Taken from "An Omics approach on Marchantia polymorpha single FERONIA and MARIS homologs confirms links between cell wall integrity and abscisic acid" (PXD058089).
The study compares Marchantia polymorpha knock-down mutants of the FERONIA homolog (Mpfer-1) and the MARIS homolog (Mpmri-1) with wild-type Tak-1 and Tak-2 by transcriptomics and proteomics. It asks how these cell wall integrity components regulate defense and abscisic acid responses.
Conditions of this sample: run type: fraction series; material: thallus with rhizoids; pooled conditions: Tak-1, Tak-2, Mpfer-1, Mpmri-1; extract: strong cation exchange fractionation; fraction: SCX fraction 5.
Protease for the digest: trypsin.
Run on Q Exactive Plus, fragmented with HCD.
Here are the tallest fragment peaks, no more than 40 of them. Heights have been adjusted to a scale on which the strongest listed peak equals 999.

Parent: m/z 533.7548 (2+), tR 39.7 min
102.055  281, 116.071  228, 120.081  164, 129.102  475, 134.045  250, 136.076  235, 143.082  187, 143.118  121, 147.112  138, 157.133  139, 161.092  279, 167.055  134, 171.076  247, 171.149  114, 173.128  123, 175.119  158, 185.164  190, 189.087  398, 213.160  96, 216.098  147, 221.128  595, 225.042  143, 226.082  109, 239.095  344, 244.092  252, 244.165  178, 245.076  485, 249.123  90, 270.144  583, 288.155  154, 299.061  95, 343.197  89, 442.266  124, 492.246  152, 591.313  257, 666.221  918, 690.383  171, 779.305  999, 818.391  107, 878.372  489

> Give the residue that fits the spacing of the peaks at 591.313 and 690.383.
The spacing of 99.070 matches valine (V), whose residue mass is 99.068.

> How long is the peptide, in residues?
Its length is 9 residues.

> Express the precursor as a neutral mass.
1065.495 Da; that is (m/z − 1.00728) times 2.

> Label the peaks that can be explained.
y1	134.045
y7	818.391
b2	249.123
b4	492.246
b5	591.313
b6	690.383
y2-H2O	245.076
a2	221.128
int. KDV	343.197
int. KDVV	442.266
E immonium	102.055
F immonium	120.081

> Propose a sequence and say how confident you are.
* TFKDVVNED	99%